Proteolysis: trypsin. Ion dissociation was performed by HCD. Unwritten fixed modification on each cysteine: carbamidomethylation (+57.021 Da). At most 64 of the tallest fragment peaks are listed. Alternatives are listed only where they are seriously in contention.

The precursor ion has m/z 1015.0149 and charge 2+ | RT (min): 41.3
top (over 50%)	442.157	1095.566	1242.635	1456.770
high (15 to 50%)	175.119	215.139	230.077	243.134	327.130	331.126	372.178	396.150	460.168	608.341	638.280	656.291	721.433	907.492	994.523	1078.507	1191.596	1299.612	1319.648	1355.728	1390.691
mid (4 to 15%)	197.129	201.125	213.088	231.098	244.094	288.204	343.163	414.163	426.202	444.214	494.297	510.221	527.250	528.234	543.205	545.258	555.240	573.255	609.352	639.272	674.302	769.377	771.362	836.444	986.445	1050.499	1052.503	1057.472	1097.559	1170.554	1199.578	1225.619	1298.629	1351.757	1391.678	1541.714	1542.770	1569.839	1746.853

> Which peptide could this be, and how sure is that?
ETNDITIFTSADINSFIK (0.99)

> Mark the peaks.
197.129 int. IT-H2O, 213.088 b2-H2O, 215.139 int. IT, 230.077 int. ND, 231.098 b2, 327.130 b3-H2O, 331.126 int. TND, 343.163 int. NDI, 442.157 b4-H2O, 460.168 b4, 494.297 y4, 545.258 a5, 555.240 b5-H2O, 573.255 b5, 608.341 y5, 656.291 b6-H2O, 674.302 b6, 721.433 y6, 769.377 b7-H2O, 836.444 y7, 907.492 y8, 994.523 y9, 1095.566 y10, 1225.619 y11-NH3, 1242.635 y11, 1355.728 y12, 1456.770 y13, 1569.839 y14

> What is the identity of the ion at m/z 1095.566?
It is y10 at m/z 1095.566: the last 10 residues (TSADINSFIK), charge 1+.

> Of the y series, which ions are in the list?
y4, y5, y6, y7, y8, y9, y10, y11, y12, y13 and y14.

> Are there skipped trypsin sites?
No missed cleavages.

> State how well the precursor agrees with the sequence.
Since the calculated m/z is 1015.0099, the error works out to +5.0 ppm.